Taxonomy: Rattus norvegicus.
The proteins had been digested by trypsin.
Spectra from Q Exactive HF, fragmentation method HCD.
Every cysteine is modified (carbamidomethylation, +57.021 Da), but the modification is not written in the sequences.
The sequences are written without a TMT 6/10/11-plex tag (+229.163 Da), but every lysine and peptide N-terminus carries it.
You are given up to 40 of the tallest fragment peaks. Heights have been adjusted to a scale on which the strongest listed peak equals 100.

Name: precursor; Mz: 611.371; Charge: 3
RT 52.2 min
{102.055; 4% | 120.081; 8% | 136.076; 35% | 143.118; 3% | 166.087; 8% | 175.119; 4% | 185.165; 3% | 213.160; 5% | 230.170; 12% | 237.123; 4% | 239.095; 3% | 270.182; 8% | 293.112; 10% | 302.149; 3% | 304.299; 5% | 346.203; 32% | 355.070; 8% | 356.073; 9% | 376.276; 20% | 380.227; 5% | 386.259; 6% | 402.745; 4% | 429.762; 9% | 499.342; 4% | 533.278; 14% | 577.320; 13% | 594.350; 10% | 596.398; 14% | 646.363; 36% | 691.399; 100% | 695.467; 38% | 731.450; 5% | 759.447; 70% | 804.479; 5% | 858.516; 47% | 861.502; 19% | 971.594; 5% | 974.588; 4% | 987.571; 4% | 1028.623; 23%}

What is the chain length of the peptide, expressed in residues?
Number of residues: 12.

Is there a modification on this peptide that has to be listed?
Yes. Present: dioxidation on W11.

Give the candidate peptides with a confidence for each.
{"TSDLIVLGLPW(+31.99)K": "90%"}

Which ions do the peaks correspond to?
int(IV-CO): 185.17
int(IV): 213.16
tag ion: 230.17
int(VLG): 270.18
y3 2+: 346.20
y1: 376.28
y4 2+: 402.75
b3: 533.28
y2-NH3: 577.32
y2: 594.35
b4: 646.36
y3: 691.40
a5: 731.45
b5: 759.45
y4: 804.48
b6: 858.52
y5: 861.50
b7: 971.59
y6: 974.59
b8: 1028.62

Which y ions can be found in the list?
y1, y2, y3, y4, y5 and y6.

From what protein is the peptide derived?
TAR DNA-binding protein 43 (Tardbp, A0A8I6GLU8), residues 103 to 114.

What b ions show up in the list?
b3, b4, b5, b6, b7 and b8.

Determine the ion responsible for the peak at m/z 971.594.
m/z 971.594 represents b7, namely the first 7 residues (TSDLIVL), charge 1+.